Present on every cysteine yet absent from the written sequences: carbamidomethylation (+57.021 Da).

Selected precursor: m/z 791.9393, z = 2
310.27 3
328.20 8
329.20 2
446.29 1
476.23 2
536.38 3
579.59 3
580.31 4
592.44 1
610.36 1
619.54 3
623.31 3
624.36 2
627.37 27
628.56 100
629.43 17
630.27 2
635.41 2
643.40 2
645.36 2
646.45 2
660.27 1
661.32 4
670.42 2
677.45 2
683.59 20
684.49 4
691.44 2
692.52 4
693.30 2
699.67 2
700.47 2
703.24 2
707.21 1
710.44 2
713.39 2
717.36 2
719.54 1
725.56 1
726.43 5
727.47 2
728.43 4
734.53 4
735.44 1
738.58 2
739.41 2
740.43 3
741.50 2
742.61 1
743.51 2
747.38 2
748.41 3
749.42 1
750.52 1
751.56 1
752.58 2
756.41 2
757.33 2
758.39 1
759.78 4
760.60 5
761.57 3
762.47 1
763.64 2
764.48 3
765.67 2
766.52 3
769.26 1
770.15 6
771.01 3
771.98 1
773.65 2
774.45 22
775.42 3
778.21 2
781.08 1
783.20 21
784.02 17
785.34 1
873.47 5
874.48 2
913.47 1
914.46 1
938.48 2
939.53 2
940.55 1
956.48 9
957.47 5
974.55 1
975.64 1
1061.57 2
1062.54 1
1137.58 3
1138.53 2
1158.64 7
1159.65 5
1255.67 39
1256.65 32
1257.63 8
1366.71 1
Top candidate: AKQPPSTFVPQINR
How sure: 0.99
Theoretical neutral mass: 1581.8627 Da | Error: +0.8 ppm | Bonds covered: 6 of 13 | Residues the ladder does not order: K2-Q3, P5-T7, P10-R14
Matched peaks:
310.27	b3-18
328.20	b3
627.37	y5
628.56	y11(2+)
683.59	y12-18(2+)
726.43	y6
727.47	y6 13C
756.41	y13(2+)
783.20	prec-18(2+)
873.47	y7
874.48	y7 13C
938.48	b9-18
956.48	b9
1158.64	y10
1159.65	y10 13C
1255.67	y11
1256.65	y11 13C

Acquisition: The sample: run type: standard; material: synthetic tryptic peptide pool. Note that the data were acquired on Orbitrap Fusion ETD with CID fragmentation. The fragment scans are low resolution (about ±0.5 m/z). These are synthetic peptides, not a digest.